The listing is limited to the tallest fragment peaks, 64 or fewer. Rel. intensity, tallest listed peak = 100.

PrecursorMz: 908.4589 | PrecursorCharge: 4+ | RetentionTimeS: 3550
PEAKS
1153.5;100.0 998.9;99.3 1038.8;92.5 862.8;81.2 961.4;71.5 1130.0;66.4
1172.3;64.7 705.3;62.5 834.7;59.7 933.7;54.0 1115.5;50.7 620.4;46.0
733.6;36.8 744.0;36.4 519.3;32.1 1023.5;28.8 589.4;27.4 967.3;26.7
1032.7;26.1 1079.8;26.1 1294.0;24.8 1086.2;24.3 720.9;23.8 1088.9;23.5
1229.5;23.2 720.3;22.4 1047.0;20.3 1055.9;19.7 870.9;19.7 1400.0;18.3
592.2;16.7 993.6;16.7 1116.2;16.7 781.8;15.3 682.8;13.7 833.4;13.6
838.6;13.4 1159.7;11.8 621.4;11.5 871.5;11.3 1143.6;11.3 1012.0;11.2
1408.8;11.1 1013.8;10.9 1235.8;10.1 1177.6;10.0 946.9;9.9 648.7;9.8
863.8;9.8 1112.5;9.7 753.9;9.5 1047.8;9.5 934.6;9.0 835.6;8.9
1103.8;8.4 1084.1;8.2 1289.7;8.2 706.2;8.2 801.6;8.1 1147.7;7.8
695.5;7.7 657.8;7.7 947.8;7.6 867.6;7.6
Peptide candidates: {"(+57.02)-SGNTFRPEVHLLPPPSEELALNELVTLTC(+57.02)LAR": "65%", "SGNTFRPEVH(+57.02)LLPPPSEELALNELVTLTC(+57.02)LAR": "5%", "other": "30%"}
These differ only in where the modification sits.
Matched peaks under the best match:
ion	m/z
y4	519.3
y5	620.4
y6	733.6
y7	834.7
y8	933.7
y9	1047.0
y11	1289.7
y20 2+	1112.5
y23 2+	1294.0
b10 2+	592.2
b11 2+	648.7
b12	1408.8
b12 2+	705.3
b13 2+	753.9
b18 3+	682.8
b19 2+	1079.8
b20 2+	1115.5
b20 3+	744.0
b21 3+	781.8
b23 3+	862.8
b6 or b19 3+	720.3
b18 2+ or y27 3+	1023.5
y5 isotope	621.4
y7 isotope	835.6
y8 isotope	934.6
y9 isotope	1047.8

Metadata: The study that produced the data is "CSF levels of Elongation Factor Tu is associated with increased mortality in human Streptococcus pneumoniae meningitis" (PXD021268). The sample analysed here came from Homo sapiens. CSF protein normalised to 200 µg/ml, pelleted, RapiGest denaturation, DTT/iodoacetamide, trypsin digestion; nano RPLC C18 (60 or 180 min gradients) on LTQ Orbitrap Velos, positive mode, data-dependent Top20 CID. Sample details: material: cerebrospinal fluid; clinical group: pneumococcal meningitis; time: hospital admission, before antibiotics. Protease: trypsin. Precursors were fragmented using CID. Expect fragment mass errors of up to 0.5 m/z.